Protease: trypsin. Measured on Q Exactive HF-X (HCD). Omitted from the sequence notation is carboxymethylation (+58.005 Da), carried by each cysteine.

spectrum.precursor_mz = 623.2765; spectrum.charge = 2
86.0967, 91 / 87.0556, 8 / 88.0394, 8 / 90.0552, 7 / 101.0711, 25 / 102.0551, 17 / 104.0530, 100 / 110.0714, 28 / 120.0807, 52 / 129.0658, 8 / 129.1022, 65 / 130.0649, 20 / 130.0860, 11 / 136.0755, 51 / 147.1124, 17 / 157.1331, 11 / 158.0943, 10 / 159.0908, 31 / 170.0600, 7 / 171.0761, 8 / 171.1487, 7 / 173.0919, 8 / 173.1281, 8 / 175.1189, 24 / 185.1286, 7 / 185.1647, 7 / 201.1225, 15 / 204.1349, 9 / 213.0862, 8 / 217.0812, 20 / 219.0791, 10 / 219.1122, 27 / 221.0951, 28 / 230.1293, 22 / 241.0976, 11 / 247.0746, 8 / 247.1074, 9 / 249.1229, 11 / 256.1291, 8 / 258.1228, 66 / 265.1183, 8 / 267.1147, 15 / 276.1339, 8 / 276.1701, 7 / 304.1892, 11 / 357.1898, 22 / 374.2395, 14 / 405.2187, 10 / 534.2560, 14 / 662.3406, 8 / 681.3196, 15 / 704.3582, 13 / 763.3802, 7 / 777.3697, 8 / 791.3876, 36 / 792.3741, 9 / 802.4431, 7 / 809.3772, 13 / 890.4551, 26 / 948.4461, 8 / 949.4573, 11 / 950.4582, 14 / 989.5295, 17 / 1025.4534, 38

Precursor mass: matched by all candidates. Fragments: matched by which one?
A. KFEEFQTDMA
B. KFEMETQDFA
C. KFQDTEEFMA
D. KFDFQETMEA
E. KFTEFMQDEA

A
Count the b and y ions that match: 8 for A, 3 for B, 4 for C, 2 for D and 2 for E.

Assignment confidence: almost certain
Peak assignments: 90.0552 -> y(1)+ | 221.0951 -> y(2)+ | 276.1701 -> b(2)+ | 405.2187 -> b(3)+ | 534.2560 -> b(4)+ | 681.3196 -> b(5)+ | 809.3772 -> b(6)+ | 1025.4534 -> b(8)+ | 791.3876 -> b(6)-H2O+ | 88.0394 -> Imm-D | 101.0711 -> Imm-Q | 102.0551 -> Imm-E | 104.0530 -> Imm-M | 120.0807 -> Imm-F